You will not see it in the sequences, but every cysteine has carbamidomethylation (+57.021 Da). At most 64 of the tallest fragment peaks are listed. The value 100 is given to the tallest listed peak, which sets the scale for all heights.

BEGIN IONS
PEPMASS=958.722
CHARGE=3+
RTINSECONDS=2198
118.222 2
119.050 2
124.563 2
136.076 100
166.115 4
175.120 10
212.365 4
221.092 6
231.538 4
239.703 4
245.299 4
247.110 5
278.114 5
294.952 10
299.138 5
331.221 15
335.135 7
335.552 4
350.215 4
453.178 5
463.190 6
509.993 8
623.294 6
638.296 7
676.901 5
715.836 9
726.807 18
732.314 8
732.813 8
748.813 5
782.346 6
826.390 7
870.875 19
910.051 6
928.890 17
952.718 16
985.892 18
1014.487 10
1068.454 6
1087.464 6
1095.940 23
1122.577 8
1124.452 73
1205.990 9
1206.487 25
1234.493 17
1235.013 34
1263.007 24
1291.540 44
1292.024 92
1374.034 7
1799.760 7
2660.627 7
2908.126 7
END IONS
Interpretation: DSGFGYGDN(+0.98)YGNYDDYGGYGGGYAGRR [probable, 85%]; or DSGFGYGDNYGN(+0.98)YDDYGGYGGGYAGRR [outside chance, 5%]
Localization is not certain.
Modifications: deamidation on N9; Chemical formula: C125H160N34O46; Matched intensity: 44%; Bonds covered: 8 of 26
Assignments (best match): 136.076 (immonium Y); 166.115 (y2++); 175.120 (y1); 278.114 (int GYG); 331.221 (y2); 335.135 (int YGN); 732.314 (y14++); 732.813 (y14++ 13C); 870.875 (y16++); 952.718 (p-H2O+++); 1095.940 (y20++); 1124.452 (y21++); 1205.990 (y22++); 1206.487 (y22++ 13C); 1234.493 (y23++)

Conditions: The sample comes from Homo sapiens. Peptide fragmentation: HCD.